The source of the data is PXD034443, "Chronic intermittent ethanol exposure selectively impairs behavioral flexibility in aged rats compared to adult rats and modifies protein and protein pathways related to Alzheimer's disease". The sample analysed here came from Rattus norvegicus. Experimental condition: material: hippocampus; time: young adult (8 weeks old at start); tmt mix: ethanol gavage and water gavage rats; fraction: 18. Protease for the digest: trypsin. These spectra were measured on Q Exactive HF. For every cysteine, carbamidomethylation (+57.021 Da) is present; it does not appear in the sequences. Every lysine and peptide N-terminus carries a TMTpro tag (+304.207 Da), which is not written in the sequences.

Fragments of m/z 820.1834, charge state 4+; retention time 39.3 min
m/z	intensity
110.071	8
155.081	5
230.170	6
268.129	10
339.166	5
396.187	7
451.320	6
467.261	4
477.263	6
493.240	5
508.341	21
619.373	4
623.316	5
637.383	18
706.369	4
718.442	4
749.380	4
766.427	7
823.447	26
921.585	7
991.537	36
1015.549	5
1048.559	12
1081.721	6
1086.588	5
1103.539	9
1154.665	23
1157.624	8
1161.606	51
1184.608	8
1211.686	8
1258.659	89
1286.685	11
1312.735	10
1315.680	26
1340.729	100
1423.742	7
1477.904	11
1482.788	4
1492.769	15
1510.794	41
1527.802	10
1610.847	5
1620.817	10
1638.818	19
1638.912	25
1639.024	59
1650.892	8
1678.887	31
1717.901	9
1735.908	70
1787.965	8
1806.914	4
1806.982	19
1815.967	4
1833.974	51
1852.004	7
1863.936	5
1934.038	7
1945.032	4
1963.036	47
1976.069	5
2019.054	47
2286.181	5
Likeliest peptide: no confident match
Measured neutral mass: 3276.704 Da